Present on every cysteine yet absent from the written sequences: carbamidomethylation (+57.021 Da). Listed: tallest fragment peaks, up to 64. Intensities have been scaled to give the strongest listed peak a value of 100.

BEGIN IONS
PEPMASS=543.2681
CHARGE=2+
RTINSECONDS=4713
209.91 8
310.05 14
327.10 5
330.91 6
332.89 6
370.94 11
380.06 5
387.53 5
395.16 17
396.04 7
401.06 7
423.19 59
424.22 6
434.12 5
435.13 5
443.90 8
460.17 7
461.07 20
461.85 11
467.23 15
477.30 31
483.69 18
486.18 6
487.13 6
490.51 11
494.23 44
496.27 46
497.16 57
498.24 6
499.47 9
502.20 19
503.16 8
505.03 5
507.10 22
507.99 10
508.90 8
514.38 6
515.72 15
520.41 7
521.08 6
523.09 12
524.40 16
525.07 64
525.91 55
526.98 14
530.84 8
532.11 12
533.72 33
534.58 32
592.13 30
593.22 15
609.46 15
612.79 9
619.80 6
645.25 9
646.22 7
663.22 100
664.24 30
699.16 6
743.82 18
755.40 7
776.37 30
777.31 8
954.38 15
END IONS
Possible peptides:
1) (-17.03)-QVVIADCGQL - 99%
Elemental formula: C46H76N12O16S; Theoretical neutral mass: 1084.5223 Da; Precursor mass error: -0.6 ppm; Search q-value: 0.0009; Observed mass: 1084.522 Da
Explained peaks: b3 310.05; a4 395.16; b4 423.19; b4 isotope 424.22; y4-17 460.17; y4 477.30; b5 494.23; y5 592.13; y5 isotope 593.22; y6-18 645.25; y6 663.22; y6 isotope 664.24; y7 776.37; y7 isotope 777.31; b9 954.38

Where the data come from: The protein sample was treated with trypsin for digestion. The data were collected using CID fragmentation. MS2 resolution: low (0.5 m/z tolerance).